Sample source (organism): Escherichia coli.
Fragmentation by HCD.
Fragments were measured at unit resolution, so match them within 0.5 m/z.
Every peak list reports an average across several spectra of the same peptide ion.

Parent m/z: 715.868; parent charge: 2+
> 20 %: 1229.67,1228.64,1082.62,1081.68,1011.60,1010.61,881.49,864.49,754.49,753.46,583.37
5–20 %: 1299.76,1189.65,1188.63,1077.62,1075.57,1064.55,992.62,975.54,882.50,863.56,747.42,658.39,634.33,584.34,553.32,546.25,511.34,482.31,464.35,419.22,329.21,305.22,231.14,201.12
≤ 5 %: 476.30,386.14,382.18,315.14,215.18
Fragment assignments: 464.35 -> y4-H2O | 482.31 -> y4 | 583.37 -> y5 | 584.34 -> y5 isotope | 753.46 -> y7 | 754.49 -> y7 isotope | 863.56 -> y8-H2O | 864.49 -> y8-NH3 | 881.49 -> y8 | 882.50 -> y8 isotope | 992.62 -> y9-H2O | 1010.61 -> y9 | 1011.60 -> y9 isotope | 1064.55 -> y10-NH3 | 1081.68 -> y10 | 1082.62 -> y10 isotope | 1228.64 -> y11 | 1229.67 -> y11 isotope | 1299.76 -> y12
Ranked matches:
1. MAFAEQGITEL(+6.02)SK 99%
Modified residues: a heavy SILAC label on L11
Monoisotopic mass: 1429.7218 Da
Intensity explained: 78%
Bonds covered: 8 of 12
Order taken from the database: G7-I8, E10-K13